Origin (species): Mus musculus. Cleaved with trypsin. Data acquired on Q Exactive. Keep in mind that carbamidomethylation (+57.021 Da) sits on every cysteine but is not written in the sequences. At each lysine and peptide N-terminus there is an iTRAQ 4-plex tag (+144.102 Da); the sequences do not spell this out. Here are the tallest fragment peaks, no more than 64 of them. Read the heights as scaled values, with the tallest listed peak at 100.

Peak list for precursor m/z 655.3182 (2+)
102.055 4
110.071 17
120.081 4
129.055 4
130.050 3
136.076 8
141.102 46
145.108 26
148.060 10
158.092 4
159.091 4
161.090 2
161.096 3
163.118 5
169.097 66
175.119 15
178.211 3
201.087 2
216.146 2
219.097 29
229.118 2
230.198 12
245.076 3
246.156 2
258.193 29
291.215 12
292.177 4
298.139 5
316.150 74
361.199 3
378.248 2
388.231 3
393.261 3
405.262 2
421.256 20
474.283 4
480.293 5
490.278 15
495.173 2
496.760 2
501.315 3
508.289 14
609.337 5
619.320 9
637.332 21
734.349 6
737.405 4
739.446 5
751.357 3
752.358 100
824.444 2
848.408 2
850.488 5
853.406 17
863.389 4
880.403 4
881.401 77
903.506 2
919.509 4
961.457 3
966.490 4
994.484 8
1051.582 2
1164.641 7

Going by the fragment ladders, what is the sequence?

Precursor neutral mass is 1308.622 Da (m/z 655.3182, charge state 2+).

y series, read from the C-terminus, starting from water plus a proton (19.018):
y1 148.060: +129.042 = E
y2 219.097: +71.037 = A
y3 316.150: +97.053 = P
Going from the last y ion to the whole peptide (MH+): 993.48 = a gap (residues unknown)

Start at 1.007 (a proton) and follow the b series from the N-terminus:
b1 258.193: +257.186 = L/I with the terminal +144.10
b2 421.256: +163.063 = Y
b3 508.289: +87.033 = S
b4 637.332: +129.043 = E
b5 752.358: +115.026 = D
b6 881.401: +129.043 = E
b7 994.484: +113.083 = L/I
Gap between the last b ion and the whole peptide (MH+, less water): 297.13 = a gap (residues unknown)

The match is the peptide LYSEDELPAE. Its calculated mass is 1308.621 Da. The masses do not tell L from I, so that choice is not read from the ladders.

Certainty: 0.99
Peaks accounted for: {"148.060": "y1+", "219.097": "y2+", "316.150": "y3+", "258.193": "b1+", "421.256": "b2+", "508.289": "b3+", "637.332": "b4+", "752.358": "b5+", "881.401": "b6+", "994.484": "b7+", "130.050": "y1-H2O+", "201.087": "y2-H2O+", "298.139": "y3-H2O+", "490.278": "b3-H2O+", "619.320": "b4-H2O+", "734.349": "b5-H2O+", "863.389": "b6-H2O+", "230.198": "a1+", "393.261": "a2+", "480.293": "a3+", "609.337": "a4+", "853.406": "a6+", "966.490": "a7+", "141.102": "PA-CO internal", "169.097": "PA internal", "245.076": "ED internal", "495.173": "YSED internal", "102.055": "E immonium", "136.076": "Y immonium", "145.108": "cleaved tag"}